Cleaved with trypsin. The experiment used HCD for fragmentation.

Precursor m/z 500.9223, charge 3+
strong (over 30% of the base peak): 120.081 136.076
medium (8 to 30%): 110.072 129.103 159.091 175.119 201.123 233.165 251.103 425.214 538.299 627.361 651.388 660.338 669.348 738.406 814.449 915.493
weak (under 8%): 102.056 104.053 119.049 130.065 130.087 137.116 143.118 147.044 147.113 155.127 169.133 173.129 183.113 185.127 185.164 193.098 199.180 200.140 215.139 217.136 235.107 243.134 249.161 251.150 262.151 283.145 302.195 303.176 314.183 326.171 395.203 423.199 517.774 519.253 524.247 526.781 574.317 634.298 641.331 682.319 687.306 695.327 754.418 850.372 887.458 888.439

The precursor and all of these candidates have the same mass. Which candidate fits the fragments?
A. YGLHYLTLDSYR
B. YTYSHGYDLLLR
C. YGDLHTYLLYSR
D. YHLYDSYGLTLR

C = YGDLHTYLLYSR. Totals of matched b and y ions: 4 for A, 2 for B, 11 for C and 2 for D.

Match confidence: 99%
Identified fragments:
Imm-Y	136.076
Imm-H	110.072
y4	538.299
y7	915.493
y3	425.214
y11^2	669.348
y1	175.119
y6	814.449
y5	651.388
y11-18^2	660.338
YS internal	251.103
LH internal	251.150
y8^2	526.781
y8-18^2	517.774
y2	262.151
GDLH internal	423.199
y9-18^2	574.317
b6	687.306
a2	193.098
b7	850.372